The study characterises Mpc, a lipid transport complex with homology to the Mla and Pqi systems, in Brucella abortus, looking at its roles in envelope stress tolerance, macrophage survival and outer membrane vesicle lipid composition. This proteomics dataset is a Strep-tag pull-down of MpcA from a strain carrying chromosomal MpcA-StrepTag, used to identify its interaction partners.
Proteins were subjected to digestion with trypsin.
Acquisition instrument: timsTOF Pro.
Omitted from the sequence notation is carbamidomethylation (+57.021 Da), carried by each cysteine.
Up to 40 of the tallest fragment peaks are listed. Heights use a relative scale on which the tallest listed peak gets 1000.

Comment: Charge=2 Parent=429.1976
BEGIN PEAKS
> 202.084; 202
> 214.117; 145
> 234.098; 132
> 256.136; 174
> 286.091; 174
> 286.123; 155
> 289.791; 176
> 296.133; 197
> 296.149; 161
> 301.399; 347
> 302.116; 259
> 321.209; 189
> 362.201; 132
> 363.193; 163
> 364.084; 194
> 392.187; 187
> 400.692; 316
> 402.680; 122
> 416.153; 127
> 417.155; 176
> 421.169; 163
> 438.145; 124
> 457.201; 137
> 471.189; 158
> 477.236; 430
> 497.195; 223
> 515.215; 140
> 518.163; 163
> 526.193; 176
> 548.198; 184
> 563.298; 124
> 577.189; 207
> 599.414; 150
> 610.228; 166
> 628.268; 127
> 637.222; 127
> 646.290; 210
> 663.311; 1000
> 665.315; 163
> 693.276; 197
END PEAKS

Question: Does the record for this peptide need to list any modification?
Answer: No modifications to list.

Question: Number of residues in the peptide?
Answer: It has 7 residues.

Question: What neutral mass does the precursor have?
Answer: Computed: 856.381 Da. Method: (m/z − 1.00728) × 2.

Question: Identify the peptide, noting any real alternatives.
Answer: GHWDNTK
Confidence: 99%

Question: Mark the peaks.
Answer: y(3) (362.20); y(6)++ (400.69); y(4) (477.24); b(5) (610.23); y(5)-NH3 (646.29); y(5) (663.31); b(6)-H2O (693.28)

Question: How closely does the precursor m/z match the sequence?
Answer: Using the theoretical m/z of 429.1987, one obtains an error of -2.5 ppm.

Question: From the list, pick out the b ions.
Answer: b5.

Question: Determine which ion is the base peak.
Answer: What appears at m/z 663.311 is y(5), namely the last 5 residues (WDNTK), charge 1+.

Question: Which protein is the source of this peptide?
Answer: NADH-quinone oxidoreductase subunit F (nuoF, Q57DU6), residues 27 to 33.